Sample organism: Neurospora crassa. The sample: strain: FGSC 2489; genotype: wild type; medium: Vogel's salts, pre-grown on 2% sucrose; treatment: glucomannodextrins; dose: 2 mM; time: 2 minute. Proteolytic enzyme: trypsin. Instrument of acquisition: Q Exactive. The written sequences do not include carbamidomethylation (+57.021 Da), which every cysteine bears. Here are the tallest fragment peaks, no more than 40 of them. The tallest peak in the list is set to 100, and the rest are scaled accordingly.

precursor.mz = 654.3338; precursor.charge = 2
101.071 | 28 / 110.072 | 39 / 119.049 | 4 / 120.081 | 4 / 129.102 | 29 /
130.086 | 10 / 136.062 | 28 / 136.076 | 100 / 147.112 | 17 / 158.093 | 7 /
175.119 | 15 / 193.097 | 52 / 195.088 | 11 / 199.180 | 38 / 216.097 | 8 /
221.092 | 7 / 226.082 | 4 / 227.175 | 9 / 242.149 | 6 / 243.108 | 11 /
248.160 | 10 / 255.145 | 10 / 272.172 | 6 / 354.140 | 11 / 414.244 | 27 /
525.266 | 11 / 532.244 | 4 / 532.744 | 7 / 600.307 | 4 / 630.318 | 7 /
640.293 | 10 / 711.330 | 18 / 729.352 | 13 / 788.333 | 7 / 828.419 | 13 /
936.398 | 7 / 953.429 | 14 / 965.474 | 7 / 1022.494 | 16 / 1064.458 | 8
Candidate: LLQNQADNYTK
Match probability: 99%
Alternative assignments: none in contention
Formula: C56H90N16O20; Calculated mass: 1306.6517 Da; Cleavages seen: 7 of 10; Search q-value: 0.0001; Protein's organism: Neurospora crassa; Neutral mass: 1306.653 Da; Order not fixed by the main ion series: N4-Q5, N8-Y9
Peak labels: 136.076 -> imm(Y), 199.180 -> a2, 129.102 -> y1-H2O, 101.071 -> imm(Q), 711.330 -> y6, 147.112 -> y1, 953.429 -> y8, 525.266 -> y4, 243.108 -> int QN, 248.160 -> y2, 640.293 -> y5, 130.086 -> y1-NH3, 227.175 -> b2, 1064.458 -> y9-NH3, 936.398 -> y8-NH3, 242.149 -> int LQ, 532.244 -> y9-H2O^2+